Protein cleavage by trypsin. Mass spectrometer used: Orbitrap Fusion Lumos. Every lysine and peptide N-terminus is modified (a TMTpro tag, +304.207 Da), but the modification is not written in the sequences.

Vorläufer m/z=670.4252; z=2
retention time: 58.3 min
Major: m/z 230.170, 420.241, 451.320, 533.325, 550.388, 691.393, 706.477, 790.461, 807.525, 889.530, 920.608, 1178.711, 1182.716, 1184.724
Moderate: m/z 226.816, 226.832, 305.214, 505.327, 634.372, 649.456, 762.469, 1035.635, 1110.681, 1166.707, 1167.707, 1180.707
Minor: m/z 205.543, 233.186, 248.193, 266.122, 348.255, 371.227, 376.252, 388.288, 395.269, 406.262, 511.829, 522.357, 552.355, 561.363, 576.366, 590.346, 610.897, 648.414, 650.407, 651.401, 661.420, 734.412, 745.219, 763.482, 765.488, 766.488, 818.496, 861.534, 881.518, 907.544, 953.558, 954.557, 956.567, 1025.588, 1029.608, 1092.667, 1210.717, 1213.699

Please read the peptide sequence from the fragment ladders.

Precursor: m/z 670.4252; charge: 2+; neutral mass: 1338.836 Da.

y ladder, read from the C-terminal end, beginning with water plus a proton (19.018):
y1 451.320: +432.302 = K(+304.21)
y2 550.388: +99.068 = V
y3 649.456: +99.068 = V
y4 706.477: +57.021 = G
y5 807.525: +101.048 = T
y6 920.608: +113.083 = L/I
End of the y ladder to MH+: 419.24 = D with the terminal +304.21

With a proton (1.007) as the starting point, the b ladder from the N-terminus reads:
b1 420.241: +419.234 = D with the terminal +304.21
b2 533.325: +113.084 = L/I
b3 634.372: +101.047 = T
b4 691.393: +57.021 = G
b5 790.461: +99.068 = V
b6 889.530: +99.069 = V
Last b -> MH+ - H2O (whole peptide): 432.30 = K(+304.21)

Match = DITGVVK, mass (calc.) = 1338.837 Da. The steps do not tell L from I, so the letters chosen there are not shown by the ladders.

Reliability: 0.99
Peak annotations: y1 +K 451.320, y2 +V 550.388, y3 +V 649.456, y4 +G 706.477, y5 +T 807.525, y6 +I 920.608, b1 +D 420.241, b2 +I 533.325, b3 +T 634.372, b4 +G 691.393, b5 +V 790.461, b6 +V 889.530, a2 505.327, a5 762.469, a6 861.534, p-H2O++ 661.420, int ITGV 371.227, tag ion 305.214